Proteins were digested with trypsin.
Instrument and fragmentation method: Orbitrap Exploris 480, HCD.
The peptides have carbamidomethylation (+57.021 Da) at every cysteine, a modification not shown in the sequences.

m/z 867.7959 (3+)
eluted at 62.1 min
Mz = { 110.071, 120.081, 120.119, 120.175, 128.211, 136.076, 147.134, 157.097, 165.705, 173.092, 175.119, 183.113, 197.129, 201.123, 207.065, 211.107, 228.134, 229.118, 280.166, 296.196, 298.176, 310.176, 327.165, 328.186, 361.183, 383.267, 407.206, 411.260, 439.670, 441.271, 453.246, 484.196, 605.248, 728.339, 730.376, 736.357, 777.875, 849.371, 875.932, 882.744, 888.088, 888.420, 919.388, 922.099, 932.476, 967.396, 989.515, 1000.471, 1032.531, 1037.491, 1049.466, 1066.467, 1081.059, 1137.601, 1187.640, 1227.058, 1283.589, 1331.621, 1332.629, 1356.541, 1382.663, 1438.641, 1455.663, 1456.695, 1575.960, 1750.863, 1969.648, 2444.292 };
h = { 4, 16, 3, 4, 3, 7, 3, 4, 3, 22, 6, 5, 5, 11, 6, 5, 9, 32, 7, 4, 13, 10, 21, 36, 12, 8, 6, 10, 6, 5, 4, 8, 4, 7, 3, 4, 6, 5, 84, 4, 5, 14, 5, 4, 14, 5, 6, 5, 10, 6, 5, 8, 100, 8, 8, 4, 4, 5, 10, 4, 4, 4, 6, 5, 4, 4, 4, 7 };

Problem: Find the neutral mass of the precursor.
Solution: 2600.366 Da; that is (m/z − 1.00728) times 3.

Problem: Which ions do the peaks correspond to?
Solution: y1 +R 175.119; y3 +GE 361.183; y5 +ED 605.248; y12 1455.663; y12^2 728.339; y13^2 +V 777.875; y15 +PV 1750.863; y15^2 875.932; y16^2 +I 932.476; y18^2 +SL 1032.531; y19^2 +P 1081.059; y20^2 +L 1137.601; b2 +EV 229.118; b3 +V 328.186; b4 +L 441.271; y12-NH3 1438.641; b2-H2O 211.107; b3-H2O 310.176; a2 201.123; internal-PV 197.129; internal-LPS-H2O 280.166; internal-PVV 296.196; internal-LPS 298.176; internal-LPSL 411.260

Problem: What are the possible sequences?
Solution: EVVLPSLIPVVPEPELEREDGER (prob. 99%)

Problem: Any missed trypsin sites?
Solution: Uncut after R18; total 1.